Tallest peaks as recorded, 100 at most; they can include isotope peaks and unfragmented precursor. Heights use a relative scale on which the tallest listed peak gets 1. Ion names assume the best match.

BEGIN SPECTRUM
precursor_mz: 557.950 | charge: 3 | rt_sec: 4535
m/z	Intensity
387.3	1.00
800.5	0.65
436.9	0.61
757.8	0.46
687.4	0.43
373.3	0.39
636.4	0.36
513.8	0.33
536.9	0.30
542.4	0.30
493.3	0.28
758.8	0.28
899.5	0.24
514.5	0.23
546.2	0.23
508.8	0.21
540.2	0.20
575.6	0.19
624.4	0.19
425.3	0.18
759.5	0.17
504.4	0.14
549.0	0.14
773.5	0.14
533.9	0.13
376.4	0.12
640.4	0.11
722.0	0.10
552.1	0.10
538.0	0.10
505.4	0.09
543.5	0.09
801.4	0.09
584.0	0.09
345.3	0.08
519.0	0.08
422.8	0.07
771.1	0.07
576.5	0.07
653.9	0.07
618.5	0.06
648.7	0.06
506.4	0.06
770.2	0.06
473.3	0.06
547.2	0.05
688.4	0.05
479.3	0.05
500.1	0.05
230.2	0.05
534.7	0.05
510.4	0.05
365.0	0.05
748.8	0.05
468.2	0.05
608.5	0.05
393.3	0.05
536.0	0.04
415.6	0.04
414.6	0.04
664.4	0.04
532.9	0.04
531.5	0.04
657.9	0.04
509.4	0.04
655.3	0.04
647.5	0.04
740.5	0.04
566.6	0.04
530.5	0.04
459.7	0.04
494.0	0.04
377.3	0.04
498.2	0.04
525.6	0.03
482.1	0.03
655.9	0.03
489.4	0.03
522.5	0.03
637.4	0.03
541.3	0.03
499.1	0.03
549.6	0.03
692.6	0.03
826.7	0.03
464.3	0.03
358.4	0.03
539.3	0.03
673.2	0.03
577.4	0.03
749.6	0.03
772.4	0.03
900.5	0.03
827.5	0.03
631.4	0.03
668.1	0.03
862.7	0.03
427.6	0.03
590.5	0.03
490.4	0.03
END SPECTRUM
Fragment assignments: 425.3 [y3 +SYR], 540.2 [y4 +D], 687.4 [y5 +F], 800.5 [y6 +L], 899.5 [y7 +V], 345.3 [b1 +[+229.1629]-D], 473.3 [b2 +Q], 636.4 [b3 +Y], 773.5 [b4 +H], 387.3 [b4++], 436.9 [b5++ +V], 493.3 [b6++ +L], 624.4 [b8++ +FD], 552.1 [precursor-H2O+++], 541.3 [y4 isotope], 637.4 [b3 isotope], 688.4 [y5 isotope], 801.4 [y6 isotope], 900.5 [y7 isotope]
Peptide matches:
1. [+229.1629]-DQYHVLFDSYR, probability 99%
Molecular formula: C74[13C]4H111N18[15N]O22; Explained intensity: 41%; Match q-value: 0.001; Protein match: N-acetylglucosamine-1-phosphotransferase subunits alpha/beta (GNPTAB, Q3T906); Location: 47-57; Protein's organism: Homo sapiens; Precursor neutral mass: 1670.828 Da; Stretches of unproven order: S9-R11

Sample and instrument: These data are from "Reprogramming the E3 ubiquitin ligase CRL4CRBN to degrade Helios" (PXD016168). The sample was obtained from Homo sapiens. Sample conditions: run type: fraction series; strain: Jurkat; material: cells; health: T-cell acute lymphoblastic leukemia cell line; time: 4 hours; tmt channels: vehicle (DMSO) x3, ALV1 1 µM, ALV2 1 µM; fraction: 8. Digest: trypsin. Instrument: Orbitrap Fusion Lumos, CID. Fragment tolerance: 0.5 m/z.